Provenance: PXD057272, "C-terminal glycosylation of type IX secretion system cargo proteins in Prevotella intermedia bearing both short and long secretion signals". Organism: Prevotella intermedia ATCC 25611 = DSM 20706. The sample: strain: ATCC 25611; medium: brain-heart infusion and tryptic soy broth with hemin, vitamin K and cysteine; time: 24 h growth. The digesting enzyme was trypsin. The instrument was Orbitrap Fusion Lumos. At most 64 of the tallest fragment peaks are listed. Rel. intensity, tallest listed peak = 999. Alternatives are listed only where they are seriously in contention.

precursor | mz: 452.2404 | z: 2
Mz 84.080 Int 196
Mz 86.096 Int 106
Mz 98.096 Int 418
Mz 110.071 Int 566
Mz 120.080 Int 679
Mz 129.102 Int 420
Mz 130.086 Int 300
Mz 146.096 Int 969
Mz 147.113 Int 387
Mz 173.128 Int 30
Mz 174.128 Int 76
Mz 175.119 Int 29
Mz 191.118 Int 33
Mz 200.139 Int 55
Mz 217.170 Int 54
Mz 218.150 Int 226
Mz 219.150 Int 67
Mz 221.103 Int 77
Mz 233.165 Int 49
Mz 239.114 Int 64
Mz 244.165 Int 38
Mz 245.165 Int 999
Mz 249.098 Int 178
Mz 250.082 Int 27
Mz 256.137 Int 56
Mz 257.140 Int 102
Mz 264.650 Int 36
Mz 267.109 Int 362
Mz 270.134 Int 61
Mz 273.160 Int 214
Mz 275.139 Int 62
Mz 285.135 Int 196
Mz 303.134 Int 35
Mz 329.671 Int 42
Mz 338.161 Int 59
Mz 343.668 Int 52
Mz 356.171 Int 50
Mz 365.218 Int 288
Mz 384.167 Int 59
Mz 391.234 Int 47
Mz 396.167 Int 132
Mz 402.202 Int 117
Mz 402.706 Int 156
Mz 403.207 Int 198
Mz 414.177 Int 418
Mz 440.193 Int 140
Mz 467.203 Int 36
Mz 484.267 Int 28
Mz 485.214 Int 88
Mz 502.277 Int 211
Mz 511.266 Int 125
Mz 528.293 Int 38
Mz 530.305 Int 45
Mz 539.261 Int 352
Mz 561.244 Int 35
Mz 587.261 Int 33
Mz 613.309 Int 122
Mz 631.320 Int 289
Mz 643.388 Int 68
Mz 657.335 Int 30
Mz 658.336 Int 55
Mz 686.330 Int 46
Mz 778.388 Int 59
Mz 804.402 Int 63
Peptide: (+26.02)-VFEHFAK (prob. 75%)
Neutral mass: 902.466 Da
Identified fragments:
Mz 84.080 Int 196 (immonium K-NH3)
Mz 86.096 Int 106 (n/a)
Mz 98.096 Int 418 (a1)
Mz 110.071 Int 566 (immonium H)
Mz 120.080 Int 679 (immonium F)
Mz 129.102 Int 420 (y1-H2O)
Mz 130.086 Int 300 (y1-NH3)
Mz 146.096 Int 969 (n/a)
Mz 147.113 Int 387 (y1)
Mz 173.128 Int 30 (n/a)
Mz 174.128 Int 76 (n/a)
Mz 175.119 Int 29 (n/a)
Mz 191.118 Int 33 (n/a)
Mz 200.139 Int 55 (y2-H2O)
Mz 217.170 Int 54 (n/a)
Mz 218.150 Int 226 (y2)
Mz 219.150 Int 67 (n/a)
Mz 221.103 Int 77 (n/a)
Mz 233.165 Int 49 (n/a)
Mz 239.114 Int 64 (int. EH-CO)
Mz 244.165 Int 38 (n/a)
Mz 245.165 Int 999 (a2)
Mz 249.098 Int 178 (int. EH-H2O)
Mz 250.082 Int 27 (n/a)
Mz 256.137 Int 56 (n/a)
Mz 257.140 Int 102 (int. HF-CO)
Mz 264.650 Int 36 (n/a)
Mz 267.109 Int 362 (int. EH)
Mz 270.134 Int 61 (b4(2+))
Mz 273.160 Int 214 (b2)
Mz 275.139 Int 62 (n/a)
Mz 285.135 Int 196 (int. HF)
Mz 303.134 Int 35 (n/a)
Mz 329.671 Int 42 (n/a)
Mz 338.161 Int 59 (n/a)
Mz 343.668 Int 52 (b5(2+))
Mz 356.171 Int 50 (int. HFA)
Mz 365.218 Int 288 (y3)
Mz 384.167 Int 59 (n/a)
Mz 391.234 Int 47 (n/a)
Mz 396.167 Int 132 (int. FEH-H2O)
Mz 402.202 Int 117 (b3)
Mz 402.706 Int 156 (n/a)
Mz 403.207 Int 198 (n/a)
Mz 414.177 Int 418 (int. FEH)
Mz 440.193 Int 140 (n/a)
Mz 467.203 Int 36 (n/a)
Mz 484.267 Int 28 (y4-H2O)
Mz 485.214 Int 88 (int. EHFA)
Mz 502.277 Int 211 (y4)
Mz 511.266 Int 125 (a4)
Mz 528.293 Int 38 (n/a)
Mz 530.305 Int 45 (n/a)
Mz 539.261 Int 352 (b4)
Mz 561.244 Int 35 (int. FEHF)
Mz 587.261 Int 33 (n/a)
Mz 613.309 Int 122 (y5-H2O)
Mz 631.320 Int 289 (y5)
Mz 643.388 Int 68 (n/a)
Mz 657.335 Int 30 (n/a)
Mz 658.336 Int 55 (a5)
Mz 686.330 Int 46 (b5)
Mz 778.388 Int 59 (y6)
Mz 804.402 Int 63 (n/a)